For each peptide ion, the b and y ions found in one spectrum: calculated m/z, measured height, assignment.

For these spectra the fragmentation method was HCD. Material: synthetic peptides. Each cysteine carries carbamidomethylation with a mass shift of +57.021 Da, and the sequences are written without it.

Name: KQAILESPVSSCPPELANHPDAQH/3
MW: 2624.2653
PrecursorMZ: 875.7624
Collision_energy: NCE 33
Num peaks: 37
110.071 410 immonium H
156.077 999 y1
257.161 90 b2
284.130 60 y5 2+
328.198 100 b3
352.659 20 y6 2+
355.172 160 y3
385.724 30 b7 2+
434.250 110 b8 2+
441.282 240 b4
470.199 70 y4
483.785 30 b9 2+
501.741 40 y9 2+
527.301 50 b10 2+
554.366 150 b5
566.263 30 y10 2+
567.252 759 y5
614.789 200 y11 2+
663.315 939 y12 2+
683.409 190 b6
704.311 160 y6
743.331 70 y13 2+
770.441 440 b7
818.354 140 y7
830.363 30 y15 2+
889.391 150 y8
928.423 50 y17 2+
966.562 180 b9
1002.475 120 y9
1053.594 60 b10
1131.518 40 y10
1140.626 60 b11
1171.576 100 b22 2+
1228.571 200 y11
1300.657 90 b12
1325.623 310 y12
1485.654 20 y13

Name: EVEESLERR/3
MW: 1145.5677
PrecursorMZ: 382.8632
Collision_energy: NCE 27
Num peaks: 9
166.114 70 y2 2+
175.119 60 y1
229.118 10 b2
230.635 20 y3 2+
287.177 50 y4 2+
330.693 340 y5 2+
395.214 390 y6 2+
459.736 999 y7 2+
509.270 70 y8 2+

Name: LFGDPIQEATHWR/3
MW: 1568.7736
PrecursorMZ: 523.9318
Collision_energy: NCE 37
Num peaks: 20
175.119 170 y1
249.632 20 y3 2+
261.160 130 b2
318.181 40 b3
361.198 220 y2
433.208 50 b4
464.225 70 y7 2+
498.257 190 y3
520.767 80 y8 2+
530.261 50 b5
569.294 400 y9 2+
599.305 250 y4
626.807 30 y10 2+
655.318 40 y11 2+
670.342 420 y5
728.852 10 y12 2+
799.385 589 y6
927.443 999 y7
1040.527 180 y8
1137.580 110 y9